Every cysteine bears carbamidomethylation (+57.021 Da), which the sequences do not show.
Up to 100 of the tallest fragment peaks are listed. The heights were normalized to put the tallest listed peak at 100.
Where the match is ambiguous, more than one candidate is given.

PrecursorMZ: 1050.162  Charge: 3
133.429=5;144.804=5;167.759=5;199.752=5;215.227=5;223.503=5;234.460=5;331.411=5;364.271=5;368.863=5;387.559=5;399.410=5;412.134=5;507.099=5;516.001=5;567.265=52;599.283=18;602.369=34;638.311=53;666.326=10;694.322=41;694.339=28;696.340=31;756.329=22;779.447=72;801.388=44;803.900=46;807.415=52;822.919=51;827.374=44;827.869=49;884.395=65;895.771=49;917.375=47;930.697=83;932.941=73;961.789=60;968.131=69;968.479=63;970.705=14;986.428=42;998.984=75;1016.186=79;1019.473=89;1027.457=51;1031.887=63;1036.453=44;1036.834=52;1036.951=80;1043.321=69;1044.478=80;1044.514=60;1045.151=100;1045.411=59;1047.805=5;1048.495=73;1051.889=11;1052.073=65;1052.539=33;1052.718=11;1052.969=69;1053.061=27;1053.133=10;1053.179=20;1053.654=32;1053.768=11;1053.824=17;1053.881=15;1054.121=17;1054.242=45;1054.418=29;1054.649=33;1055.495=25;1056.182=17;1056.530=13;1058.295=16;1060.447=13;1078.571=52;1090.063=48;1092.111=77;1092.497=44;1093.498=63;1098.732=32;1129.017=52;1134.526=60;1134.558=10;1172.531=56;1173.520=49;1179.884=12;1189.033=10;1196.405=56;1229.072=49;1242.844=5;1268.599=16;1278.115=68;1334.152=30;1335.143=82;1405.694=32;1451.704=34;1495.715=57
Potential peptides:
#1 CSPHLVLSALTSDNHGATYAFSGTHYWR [very likely, 90%]
Modified residues: only the fixed ones
Theoretical neutral mass: 3147.4621 Da
Share of listed intensity explained: 18%
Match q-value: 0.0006
Measured neutral mass: 3147.464 Da
Fragment ions:
ion	m/z
precursor-NH3^3+	1044.478
b20^2+	1048.495
y15^2+	884.395
b14	1495.715
b7	807.415
b10	1078.571
y14^2+ M+1	827.869
y6-H2O	801.388
y8-NH3	1036.453
y14^2+	827.374
y19^2+	1092.497
y24^2+	1334.152
b6	694.339
y23-H2O^2+	1268.599

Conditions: Sample: Homo sapiens. Recorded for this sample: material: esophagogastric junction tissue. Cleaved with trypsin. The experiment used autoflex as its mass spectrometer.